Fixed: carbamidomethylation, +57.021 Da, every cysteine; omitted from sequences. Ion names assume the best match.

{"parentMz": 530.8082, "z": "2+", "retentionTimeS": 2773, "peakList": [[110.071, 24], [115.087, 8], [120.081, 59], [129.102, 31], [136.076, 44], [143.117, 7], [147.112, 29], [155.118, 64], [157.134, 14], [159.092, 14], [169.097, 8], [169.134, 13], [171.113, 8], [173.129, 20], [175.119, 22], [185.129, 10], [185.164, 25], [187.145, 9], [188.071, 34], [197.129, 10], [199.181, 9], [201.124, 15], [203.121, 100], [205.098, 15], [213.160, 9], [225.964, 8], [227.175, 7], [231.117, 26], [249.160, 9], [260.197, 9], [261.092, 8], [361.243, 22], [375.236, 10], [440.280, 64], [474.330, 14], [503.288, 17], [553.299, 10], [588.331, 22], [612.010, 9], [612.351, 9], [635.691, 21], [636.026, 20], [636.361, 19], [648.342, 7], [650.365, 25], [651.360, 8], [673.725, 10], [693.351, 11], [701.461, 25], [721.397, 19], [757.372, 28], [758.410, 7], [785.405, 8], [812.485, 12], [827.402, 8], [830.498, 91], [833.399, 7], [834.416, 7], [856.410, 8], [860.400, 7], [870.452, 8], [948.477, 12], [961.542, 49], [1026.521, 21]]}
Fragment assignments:
* 147.11 = y1+ +K
* 260.20 = y2+ +L
* 361.24 = y3+ +T
* 474.33 = y4+ +L
* 701.46 = y6+ +NL
* 830.50 = y7+ +E
* 961.54 = y8+ +M
* 231.12 = b2+ +VM
* 129.10 = y1-H2O+
* 812.49 = y7-H2O+
* 203.12 = a2+
Interpretation: VMENLLTLK
Match probability: 99%
Modifications: none; Mass error: +1.9 ppm; Backbone bonds with an ion: 7 of 8; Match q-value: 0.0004; Residues the ladder does not order: N4-L5
Probable co-eluting peptide: KLEAAEDIAFQLSR, 3+, precursor 530.96. Ions: y1+ 175.12, y3+ 375.24, y5+ 650.37, y6+ 721.40, b7+ 757.37, b8+ 870.45

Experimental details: The sample was sourced from Scophthalmus maximus. Experimental condition: material: liver lipid droplets; time: 48 hours post-injection; treatment: PBS injection (control). Peptides were produced with trypsin as the protease. MS/MS on Q Exactive HF, fragmentation by HCD.